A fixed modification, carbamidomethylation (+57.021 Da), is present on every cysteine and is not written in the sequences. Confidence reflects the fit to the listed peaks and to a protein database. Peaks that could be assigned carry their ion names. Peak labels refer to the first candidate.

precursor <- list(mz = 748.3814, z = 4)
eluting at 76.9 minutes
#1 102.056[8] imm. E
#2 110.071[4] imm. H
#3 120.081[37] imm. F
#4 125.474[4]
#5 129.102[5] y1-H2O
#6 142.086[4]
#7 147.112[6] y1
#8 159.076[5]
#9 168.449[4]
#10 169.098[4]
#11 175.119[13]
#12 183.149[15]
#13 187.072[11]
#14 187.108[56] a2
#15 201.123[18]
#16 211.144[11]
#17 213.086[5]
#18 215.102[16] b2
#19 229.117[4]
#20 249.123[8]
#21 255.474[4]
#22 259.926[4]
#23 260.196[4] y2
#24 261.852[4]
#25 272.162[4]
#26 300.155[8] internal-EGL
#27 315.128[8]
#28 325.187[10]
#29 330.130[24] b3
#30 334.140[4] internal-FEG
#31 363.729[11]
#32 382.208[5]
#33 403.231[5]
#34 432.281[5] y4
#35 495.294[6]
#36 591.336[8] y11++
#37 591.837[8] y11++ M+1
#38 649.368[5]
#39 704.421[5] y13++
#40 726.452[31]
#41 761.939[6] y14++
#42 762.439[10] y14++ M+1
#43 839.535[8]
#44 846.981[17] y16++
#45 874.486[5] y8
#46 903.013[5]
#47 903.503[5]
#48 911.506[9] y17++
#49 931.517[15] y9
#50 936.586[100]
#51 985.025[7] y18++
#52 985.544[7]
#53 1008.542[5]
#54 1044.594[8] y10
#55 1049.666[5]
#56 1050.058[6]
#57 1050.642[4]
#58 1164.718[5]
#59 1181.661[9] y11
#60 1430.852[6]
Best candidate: DVDISDFTEFEGLDLLHLGSNQITAIK (0.99)
Monoisotopic mass: 2989.4920 Da
Precursor error: +1.5 ppm
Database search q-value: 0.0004
Precursor neutral mass: 2989.496 Da
Stretches of unproven order: D1-V2, I4-E9, G12-L13, S20-I23, T24-A25

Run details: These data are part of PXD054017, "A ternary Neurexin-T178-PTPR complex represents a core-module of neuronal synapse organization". The study covers Mus musculus and Rattus norvegicus. The enzyme used for digestion was trypsin.